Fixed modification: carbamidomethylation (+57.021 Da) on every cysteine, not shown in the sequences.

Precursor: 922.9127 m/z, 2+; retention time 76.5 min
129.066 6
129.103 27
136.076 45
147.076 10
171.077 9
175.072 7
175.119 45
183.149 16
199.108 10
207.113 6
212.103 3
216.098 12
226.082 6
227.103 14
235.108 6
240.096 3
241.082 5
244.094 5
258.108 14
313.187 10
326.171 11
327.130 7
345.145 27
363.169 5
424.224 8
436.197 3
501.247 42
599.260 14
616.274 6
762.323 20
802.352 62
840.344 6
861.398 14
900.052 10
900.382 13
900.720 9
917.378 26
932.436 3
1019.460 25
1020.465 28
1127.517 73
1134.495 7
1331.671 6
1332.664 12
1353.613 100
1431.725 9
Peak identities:
  136.076 imm(Y)
  175.119 y1
  199.108 internal EP-CO
  207.113 a2
  216.098 internal SQ
  227.103 internal EP
  235.108 b2
  240.096 internal QE-H2O
  258.108 internal QE
  326.171 internal PID
  363.169 b3
  501.247 y3
  616.274 y4
  802.352 y5
  917.378 y6
  1127.517 y8
  1353.613 y10
Suggested sequence: FSQEPEPIDWDYYR
Probability correct: 99%
Modifications: none
Elemental formula: C86H113N19O27
Mass error: +3.0 ppm
Matched intensity: 60%
Bonds covered: 9 of 13
Precursor neutral mass: 1843.811 Da

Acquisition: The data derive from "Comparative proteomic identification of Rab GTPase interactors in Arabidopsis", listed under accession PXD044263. The sample is from Arabidopsis thaliana. Sample conditions: strain: Col-0; material: roots; treatment: naphthyl acetic acid; dose: 5 µM; time: 3 days after treatment (17 days growth); medium: 0.3x Murashige and Skoog, 1% sucrose, liquid; extract: anti-GFP co-immunoprecipitation of crosslinked microsomes. Peptides were produced with trypsin as the protease. MS/MS acquired on Q Exactive.